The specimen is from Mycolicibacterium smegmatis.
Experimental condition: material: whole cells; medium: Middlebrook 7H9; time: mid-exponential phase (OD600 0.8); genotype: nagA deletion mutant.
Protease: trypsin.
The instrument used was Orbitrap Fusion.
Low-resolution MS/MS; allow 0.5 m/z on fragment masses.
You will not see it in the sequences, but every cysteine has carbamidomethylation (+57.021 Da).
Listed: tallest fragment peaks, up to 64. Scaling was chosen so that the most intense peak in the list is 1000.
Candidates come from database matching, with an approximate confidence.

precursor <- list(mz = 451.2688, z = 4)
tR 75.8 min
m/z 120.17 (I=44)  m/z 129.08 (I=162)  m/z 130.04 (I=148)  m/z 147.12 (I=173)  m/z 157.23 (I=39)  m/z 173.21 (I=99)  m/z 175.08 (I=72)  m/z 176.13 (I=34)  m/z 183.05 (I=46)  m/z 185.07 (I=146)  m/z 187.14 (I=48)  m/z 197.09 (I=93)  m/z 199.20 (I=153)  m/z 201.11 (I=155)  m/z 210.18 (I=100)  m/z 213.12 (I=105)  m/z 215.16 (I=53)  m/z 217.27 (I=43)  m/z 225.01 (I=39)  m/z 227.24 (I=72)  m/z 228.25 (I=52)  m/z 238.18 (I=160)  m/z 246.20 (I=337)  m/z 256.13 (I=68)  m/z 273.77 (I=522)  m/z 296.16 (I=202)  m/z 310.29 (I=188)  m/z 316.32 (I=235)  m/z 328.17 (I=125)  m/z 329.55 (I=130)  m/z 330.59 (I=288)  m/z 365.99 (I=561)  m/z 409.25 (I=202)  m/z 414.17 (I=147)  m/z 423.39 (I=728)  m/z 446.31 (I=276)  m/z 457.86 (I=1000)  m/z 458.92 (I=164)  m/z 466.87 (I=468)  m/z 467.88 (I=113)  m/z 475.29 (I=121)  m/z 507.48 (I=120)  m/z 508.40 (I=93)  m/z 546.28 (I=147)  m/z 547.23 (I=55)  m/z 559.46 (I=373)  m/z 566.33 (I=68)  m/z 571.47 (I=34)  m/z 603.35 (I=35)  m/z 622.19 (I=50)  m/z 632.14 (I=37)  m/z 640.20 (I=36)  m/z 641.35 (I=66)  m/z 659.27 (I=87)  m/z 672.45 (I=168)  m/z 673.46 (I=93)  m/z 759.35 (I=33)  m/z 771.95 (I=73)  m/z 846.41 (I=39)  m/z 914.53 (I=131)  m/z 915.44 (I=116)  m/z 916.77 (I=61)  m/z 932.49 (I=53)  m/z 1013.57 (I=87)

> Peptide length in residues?
The peptide has 17 residues.

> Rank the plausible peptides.
HSLHALADSVVLLTVVK, 99%

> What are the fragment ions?
y1-H2O 129.08, y1 147.12, y3²⁺ 173.21, a2 197.09, b2 225.01, b4²⁺ 238.18, y2 246.20, b5²⁺ 273.77, a3 310.29, b7²⁺ 365.99, b8²⁺ 423.39, y4 446.31, b9-H2O²⁺ 457.86, b9²⁺ 466.87, b4 475.29, b10-H2O²⁺ 507.48, b5 546.28, b5+i 547.23, y5 559.46, b6-H2O 641.35, b6 659.27, y6 672.45, y6+i 673.46, b9 932.49, b10-H2O 1013.57

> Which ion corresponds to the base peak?
mz=457.86; ion=b9-H2O²⁺; description=the first 9 residues (HSLHALADS), charge 2+ after loss of water

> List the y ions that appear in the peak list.
y1, y2, y3, y4, y5 and y6.

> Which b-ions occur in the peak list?
b2, b4, b5, b6, b7, b8 and b9.

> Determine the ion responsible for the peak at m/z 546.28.
The m/z 546.28 peak is b5, meaning the first 5 residues (HSLHA), charge 1+.